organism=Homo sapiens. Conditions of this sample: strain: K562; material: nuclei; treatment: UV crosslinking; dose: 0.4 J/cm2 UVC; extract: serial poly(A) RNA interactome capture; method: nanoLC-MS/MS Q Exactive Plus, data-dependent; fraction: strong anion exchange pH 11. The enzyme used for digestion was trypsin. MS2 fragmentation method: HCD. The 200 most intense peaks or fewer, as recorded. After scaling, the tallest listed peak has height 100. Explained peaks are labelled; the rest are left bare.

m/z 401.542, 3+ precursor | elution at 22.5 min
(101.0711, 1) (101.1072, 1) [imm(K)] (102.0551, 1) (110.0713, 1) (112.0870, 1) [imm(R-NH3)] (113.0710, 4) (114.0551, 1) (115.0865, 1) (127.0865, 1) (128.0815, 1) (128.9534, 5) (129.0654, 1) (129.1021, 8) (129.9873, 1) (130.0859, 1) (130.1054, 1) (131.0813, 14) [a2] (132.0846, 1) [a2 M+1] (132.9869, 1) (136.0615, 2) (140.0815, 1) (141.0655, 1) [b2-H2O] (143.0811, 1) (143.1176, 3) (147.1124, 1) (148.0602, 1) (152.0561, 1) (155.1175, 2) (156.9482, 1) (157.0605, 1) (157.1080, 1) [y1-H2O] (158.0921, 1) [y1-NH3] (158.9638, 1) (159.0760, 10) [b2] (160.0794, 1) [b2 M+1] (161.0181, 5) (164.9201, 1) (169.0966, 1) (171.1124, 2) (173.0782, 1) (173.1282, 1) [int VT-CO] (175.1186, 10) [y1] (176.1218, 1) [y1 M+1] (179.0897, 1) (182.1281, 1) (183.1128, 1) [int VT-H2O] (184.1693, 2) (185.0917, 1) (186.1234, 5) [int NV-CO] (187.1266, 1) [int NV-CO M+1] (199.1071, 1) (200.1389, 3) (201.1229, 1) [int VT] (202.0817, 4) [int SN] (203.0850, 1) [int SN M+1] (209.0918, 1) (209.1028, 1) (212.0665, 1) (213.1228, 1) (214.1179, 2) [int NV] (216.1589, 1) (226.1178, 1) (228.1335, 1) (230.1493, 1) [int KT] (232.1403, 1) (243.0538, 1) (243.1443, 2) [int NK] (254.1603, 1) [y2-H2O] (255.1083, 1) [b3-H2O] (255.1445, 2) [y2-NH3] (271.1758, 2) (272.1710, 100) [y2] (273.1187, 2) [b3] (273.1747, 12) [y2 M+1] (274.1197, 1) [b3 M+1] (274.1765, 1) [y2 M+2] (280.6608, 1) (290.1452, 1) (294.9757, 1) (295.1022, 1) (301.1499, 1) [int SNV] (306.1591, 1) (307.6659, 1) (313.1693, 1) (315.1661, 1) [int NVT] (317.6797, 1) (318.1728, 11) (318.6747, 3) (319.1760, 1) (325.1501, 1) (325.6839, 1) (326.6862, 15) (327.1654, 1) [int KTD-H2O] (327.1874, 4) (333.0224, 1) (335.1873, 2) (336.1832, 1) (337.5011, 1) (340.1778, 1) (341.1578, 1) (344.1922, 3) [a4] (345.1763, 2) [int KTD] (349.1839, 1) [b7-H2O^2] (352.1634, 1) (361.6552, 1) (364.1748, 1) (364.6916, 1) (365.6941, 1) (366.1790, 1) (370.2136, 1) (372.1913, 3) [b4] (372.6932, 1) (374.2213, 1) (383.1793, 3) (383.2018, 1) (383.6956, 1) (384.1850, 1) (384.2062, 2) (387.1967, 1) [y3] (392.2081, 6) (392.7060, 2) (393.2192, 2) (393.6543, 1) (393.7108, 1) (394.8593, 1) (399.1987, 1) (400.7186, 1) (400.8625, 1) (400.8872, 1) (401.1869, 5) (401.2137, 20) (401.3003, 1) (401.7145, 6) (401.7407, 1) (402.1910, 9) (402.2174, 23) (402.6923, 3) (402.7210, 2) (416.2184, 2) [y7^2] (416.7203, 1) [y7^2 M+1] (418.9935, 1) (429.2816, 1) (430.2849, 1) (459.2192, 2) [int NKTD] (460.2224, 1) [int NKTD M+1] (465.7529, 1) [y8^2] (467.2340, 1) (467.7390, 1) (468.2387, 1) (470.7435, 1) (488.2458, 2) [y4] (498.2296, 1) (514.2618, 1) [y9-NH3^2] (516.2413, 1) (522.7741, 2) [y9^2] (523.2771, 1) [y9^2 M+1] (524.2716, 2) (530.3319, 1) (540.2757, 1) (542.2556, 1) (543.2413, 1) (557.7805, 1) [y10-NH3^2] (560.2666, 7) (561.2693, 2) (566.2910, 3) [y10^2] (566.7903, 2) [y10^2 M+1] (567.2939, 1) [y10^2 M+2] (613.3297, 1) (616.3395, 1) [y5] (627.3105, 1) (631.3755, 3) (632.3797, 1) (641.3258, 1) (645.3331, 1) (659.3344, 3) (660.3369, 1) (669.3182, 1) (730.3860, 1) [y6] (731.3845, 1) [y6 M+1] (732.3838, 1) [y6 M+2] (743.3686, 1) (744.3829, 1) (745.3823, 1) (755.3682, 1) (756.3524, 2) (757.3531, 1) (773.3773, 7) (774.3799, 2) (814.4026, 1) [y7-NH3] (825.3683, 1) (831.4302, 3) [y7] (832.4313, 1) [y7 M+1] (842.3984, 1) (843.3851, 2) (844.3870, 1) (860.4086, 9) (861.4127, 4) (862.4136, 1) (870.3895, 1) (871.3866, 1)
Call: ASNVTNKTDPR
Conf.: 99%
Matched intensity: 45%
Protein match: Heterogeneous nuclear ribonucleoproteins C1/C2 (HNRNPC, P07910)
Protein's organism: Homo sapiens
Observed mass: 1201.604 Da